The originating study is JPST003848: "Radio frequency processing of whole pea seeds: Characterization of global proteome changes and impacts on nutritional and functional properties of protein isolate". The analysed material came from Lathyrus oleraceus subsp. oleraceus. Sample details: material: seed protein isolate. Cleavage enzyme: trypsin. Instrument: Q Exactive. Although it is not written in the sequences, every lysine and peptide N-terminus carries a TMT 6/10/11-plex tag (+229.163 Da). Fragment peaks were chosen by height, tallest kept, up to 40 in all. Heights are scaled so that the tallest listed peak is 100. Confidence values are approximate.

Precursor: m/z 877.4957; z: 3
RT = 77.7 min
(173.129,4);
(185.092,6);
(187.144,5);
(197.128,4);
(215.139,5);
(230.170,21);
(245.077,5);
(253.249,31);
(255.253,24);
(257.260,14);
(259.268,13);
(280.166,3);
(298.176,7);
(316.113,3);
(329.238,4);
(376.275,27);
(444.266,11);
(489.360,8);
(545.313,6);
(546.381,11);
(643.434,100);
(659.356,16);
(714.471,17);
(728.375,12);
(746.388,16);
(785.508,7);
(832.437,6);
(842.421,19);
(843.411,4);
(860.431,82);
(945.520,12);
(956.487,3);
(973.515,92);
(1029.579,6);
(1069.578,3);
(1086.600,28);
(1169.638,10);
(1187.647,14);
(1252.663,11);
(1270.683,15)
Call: VDTNSNLLTTITVDEAAPGLK
Assignment confidence: 99%
PTMs: only the fixed ones | Theoretical neutral mass: 2629.4580 Da | Precursor error: +2.8 ppm | Intensity explained: 84% | Bond coverage: 16 of 20 | Source protein: Uncharacterized protein (KIW84_043896, A0A9D4XIS5) | Protein positions: 71-91 | Species: Pisum sativum | Observed mass: 2629.465 Da
Labelled peaks: 376.28 y1; 489.36 y2; 546.38 y3; 643.43 y4; 714.47 y5; 785.51 y6; 1029.58 y8; 329.24 b1; 444.27 b2; 545.31 b3; 659.36 b4; 746.39 b5; 860.43 b6; 973.52 b7; 1086.60 b8; 1187.65 b9; 728.38 b5-H2O; 842.42 b6-H2O; 843.41 b6-NH3; 956.49 b7-NH3; 1069.58 b8-NH3; 1169.64 b9-H2O; 1270.68 b10-H2O; 832.44 a6; 945.52 a7; 187.14 internal LT-CO; 197.13 internal LT-H2O; 215.14 internal LT; 245.08 internal DE; 316.11 internal DEA; 230.17 intact tag